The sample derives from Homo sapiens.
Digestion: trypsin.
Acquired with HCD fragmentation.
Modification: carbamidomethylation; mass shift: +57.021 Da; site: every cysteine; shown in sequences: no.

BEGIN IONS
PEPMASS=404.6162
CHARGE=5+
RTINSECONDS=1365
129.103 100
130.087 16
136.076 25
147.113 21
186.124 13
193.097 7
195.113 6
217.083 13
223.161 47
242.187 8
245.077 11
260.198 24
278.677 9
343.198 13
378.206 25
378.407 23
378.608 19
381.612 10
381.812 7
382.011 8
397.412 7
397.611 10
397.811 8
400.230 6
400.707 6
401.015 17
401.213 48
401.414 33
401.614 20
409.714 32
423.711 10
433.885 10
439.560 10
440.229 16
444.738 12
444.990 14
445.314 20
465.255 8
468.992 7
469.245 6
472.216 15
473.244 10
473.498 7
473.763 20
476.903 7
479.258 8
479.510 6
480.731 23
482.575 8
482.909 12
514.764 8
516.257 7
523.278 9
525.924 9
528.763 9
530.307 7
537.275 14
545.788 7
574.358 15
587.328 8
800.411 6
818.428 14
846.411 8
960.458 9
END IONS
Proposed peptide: DKRPEGYNLKDEEGKLK (prob. 0.99)
Modifications: none | Formula: C87H143N25O30 | Theoretical neutral mass: 2018.0433 Da | Error: +0.7 ppm | Matched intensity: 70% | Bond coverage: 12 of 16 | Protein: Serine/threonine-protein phosphatase 2A 55 kDa regulatory subunit B gamma isoform (PPP2R2C, Q9Y2T4) | Organism: Homo sapiens | Neutral mass: 2018.045 Da
Annotated peaks:
y1+	147.113
y2+	260.198
y4+	445.314
y4++	223.161
y5+	574.358
y7+	818.428
y7++	409.714
y8++	473.763
y9++	530.307
y10++	587.328
y12+++	465.255
y16^5	381.612
b3+	400.230
b7+	846.411
b7++	423.711
b8+	960.458
b8++	480.731
b9++	537.275
b10+++	401.213
b11+++	439.560
b12+++	482.575
y1-H2O+	129.103
y1-NH3+	130.087
y2-H2O+	242.187
y5-H2O++	278.677
y6-H2O++	343.198
y7-H2O+	800.411
y7-H2O++	400.707
b8-NH3++	472.216
b9-NH3++	528.763
precursor-H2O^5	401.015
int. GK	186.124
int. DE-CO	217.083
int. DE	245.077
int. RPEG	440.229
Y immonium	136.076
y16^5 13C	381.812
y16^5 13C2	382.011
b12+++ 13C	482.909